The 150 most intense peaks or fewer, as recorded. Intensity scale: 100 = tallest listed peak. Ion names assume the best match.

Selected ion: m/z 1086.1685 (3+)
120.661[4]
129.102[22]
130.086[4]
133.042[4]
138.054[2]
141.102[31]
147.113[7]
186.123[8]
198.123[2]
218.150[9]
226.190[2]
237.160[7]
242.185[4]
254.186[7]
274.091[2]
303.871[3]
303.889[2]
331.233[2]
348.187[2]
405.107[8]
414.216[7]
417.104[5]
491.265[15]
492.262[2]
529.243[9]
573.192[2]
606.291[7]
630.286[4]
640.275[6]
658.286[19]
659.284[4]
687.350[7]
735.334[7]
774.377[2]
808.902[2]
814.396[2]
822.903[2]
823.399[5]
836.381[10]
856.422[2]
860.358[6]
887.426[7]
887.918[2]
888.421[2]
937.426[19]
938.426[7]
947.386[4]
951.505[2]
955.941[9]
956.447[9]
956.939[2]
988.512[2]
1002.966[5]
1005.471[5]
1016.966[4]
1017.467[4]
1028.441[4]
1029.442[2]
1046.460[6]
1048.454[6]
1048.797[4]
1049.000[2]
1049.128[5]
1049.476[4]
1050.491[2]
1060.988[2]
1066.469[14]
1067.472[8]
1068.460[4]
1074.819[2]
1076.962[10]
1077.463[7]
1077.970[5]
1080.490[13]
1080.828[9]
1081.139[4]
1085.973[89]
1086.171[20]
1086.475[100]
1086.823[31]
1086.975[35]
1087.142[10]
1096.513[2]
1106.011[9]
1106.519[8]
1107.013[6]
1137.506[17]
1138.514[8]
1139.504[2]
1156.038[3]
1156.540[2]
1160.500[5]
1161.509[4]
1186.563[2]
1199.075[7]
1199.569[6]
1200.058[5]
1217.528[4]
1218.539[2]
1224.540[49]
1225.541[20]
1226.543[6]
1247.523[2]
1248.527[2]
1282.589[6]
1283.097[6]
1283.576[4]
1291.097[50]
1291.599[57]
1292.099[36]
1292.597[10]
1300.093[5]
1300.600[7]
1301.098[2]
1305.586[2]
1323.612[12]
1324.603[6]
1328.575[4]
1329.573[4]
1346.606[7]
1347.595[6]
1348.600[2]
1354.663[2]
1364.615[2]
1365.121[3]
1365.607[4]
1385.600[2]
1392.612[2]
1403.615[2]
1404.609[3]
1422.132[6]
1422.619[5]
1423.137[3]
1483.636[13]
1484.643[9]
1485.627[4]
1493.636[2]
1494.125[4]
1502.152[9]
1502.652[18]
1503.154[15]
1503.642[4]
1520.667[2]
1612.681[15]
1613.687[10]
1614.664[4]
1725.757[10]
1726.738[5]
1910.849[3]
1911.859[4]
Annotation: -
Best hit: unknown

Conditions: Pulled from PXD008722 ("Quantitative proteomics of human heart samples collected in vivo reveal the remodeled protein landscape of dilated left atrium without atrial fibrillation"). The sample was sourced from Homo sapiens. The sample: material: right atrium biopsy; clinical group: mitral valve regurgitation; fraction: 1. The digesting enzyme was trypsin. The fragmentation method was HCD, and the measurements were made on Q Exactive.